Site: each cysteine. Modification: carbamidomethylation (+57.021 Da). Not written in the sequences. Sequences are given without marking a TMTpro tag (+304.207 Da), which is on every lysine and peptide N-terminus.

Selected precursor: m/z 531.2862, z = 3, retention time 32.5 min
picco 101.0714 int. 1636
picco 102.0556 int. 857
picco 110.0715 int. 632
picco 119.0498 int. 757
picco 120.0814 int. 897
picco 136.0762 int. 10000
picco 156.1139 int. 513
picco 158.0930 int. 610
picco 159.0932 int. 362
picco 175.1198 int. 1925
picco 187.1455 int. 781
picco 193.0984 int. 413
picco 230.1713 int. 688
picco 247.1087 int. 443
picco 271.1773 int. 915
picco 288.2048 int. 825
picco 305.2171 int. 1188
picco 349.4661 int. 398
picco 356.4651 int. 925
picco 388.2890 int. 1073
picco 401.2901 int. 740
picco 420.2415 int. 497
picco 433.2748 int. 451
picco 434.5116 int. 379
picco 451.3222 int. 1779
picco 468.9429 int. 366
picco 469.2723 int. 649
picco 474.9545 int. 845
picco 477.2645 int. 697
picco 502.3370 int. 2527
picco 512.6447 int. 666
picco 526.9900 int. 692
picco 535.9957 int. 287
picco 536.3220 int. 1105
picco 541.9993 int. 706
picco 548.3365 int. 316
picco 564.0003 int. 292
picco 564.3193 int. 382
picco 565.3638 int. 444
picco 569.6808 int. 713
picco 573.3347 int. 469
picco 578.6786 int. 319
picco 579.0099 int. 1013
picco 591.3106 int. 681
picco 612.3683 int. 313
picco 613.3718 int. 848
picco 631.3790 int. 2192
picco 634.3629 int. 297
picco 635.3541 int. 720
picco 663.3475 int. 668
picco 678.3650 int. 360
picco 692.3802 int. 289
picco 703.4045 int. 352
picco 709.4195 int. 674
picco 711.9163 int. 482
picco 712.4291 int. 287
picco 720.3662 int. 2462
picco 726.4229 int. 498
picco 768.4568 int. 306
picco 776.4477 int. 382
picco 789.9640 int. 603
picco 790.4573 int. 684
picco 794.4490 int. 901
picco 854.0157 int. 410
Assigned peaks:
imm Y	136.0762
b4	720.3662
y1	451.3222
cleaved tag	305.2171
a3	635.3541
b2	477.2645
y4	709.4195
b3	663.3475
b1	420.2415
y2	565.3638
imm W	159.0932
y2-NH3	548.3365
Suggested sequence: DGWGYGSNK, 0.99
Modified residues: only the fixed ones | Chemical formula: C59[13C]14H108N14[15N]4O21 | Mass error: +5.0 ppm | Bond coverage: 7 of 8 | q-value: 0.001 | Source protein: Scaffold attachment factor B1 (Safb, D3YXK2) | Protein positions: 818-826 | Observed mass: 1590.837 Da

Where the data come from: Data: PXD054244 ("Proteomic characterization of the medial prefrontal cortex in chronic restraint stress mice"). Organism of origin: Mus musculus. Experimental condition: material: medial prefrontal cortex. Proteins were cut into peptides with trypsin. These spectra were measured on Orbitrap Fusion Lumos.